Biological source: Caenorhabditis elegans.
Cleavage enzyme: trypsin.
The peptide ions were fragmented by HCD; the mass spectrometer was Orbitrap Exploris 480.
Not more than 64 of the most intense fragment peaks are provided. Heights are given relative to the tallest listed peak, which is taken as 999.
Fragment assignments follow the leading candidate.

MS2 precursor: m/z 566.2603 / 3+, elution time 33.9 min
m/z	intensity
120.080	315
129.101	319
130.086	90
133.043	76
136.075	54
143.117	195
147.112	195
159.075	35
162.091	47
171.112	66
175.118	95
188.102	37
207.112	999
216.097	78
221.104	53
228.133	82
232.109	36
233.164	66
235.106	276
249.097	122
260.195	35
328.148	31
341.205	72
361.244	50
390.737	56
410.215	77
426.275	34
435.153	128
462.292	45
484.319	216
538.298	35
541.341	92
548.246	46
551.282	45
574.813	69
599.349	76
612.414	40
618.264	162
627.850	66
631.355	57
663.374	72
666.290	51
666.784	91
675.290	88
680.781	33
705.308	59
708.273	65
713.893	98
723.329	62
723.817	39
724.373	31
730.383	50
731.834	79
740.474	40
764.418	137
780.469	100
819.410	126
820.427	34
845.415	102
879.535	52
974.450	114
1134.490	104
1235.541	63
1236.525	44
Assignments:
mz,ion
120.08,Imm-F
129.10,y(1)-H2O
130.09,y(1)-NH3
133.04,Imm-C(cam)
147.11,y(1)
188.10,int. NT-CO
207.11,a(2)
216.10,int. NT
228.13,int. LN
235.11,b(2)
260.20,y(2)
361.24,y(3)
462.29,y(4)
599.35,y(5)
618.26,y(10)++
666.29,y(11)-H2O++
666.78,y(11)-NH3++
675.29,y(11)++
705.31,b(6)-H2O
723.33,y(12)-NH3++
730.38,y(6)
731.83,y(12)++
845.42,y(7)
974.45,y(8)
1134.49,y(9)
1235.54,y(10)
Proposed peptide: SFLNTC(+57.02)EDMHTTIK (0.99)
Modified residues: carbamidomethylation on C6
Elemental formula: C71H113N19O25S2
Calculated monoisotopic mass: 1695.7596 Da
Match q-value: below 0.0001
From protein: N-terminal acetyltransferase B complex subunit NAA25 homolog (cra-1, Q21986)
Species: Caenorhabditis elegans
Precursor neutral mass: 1695.759 Da
Order not shown by the fragments: S1-F2